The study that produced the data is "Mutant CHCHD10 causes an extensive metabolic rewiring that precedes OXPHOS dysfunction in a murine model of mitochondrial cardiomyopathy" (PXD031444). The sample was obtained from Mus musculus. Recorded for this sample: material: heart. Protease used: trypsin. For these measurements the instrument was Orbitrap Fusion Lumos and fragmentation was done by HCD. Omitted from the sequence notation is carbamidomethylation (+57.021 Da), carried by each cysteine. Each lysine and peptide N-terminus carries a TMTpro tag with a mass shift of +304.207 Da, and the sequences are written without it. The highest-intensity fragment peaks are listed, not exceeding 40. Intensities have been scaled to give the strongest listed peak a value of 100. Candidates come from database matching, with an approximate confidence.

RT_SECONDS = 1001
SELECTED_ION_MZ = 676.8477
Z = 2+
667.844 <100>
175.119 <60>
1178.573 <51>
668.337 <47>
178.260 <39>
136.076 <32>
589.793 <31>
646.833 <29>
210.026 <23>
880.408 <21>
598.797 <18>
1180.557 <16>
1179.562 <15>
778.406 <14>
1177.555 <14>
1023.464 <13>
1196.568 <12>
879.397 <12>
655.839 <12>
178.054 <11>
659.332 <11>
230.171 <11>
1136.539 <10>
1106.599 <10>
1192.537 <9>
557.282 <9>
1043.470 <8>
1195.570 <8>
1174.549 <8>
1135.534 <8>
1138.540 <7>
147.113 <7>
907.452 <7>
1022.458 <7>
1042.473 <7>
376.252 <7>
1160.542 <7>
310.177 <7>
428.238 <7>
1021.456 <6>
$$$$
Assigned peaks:
- y1 +R, 175.12
- b1 +A, 376.25
- b4 +SWE, 778.41
- b5 +E, 907.45
- b7 +RD, 1178.57
- b7++, 589.79
- y3-H2O, 428.24
- y4-H2O, 557.28
- parent-H2O++, 667.84
- parent-NH3++, 668.34
Rank 1: ASWEERDR
Confidence in the match: 0.90
Molecular formula: C51[13C]7H90N16[15N]2O19
Calculated monoisotopic mass: 1351.6805 Da
Precursor mass error: +0.2 ppm
Bonds covered: 4 of 7
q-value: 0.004
Protein: Small ribosomal subunit protein mS22 (Mrps22, Q9CXW2)
Organism: Mus musculus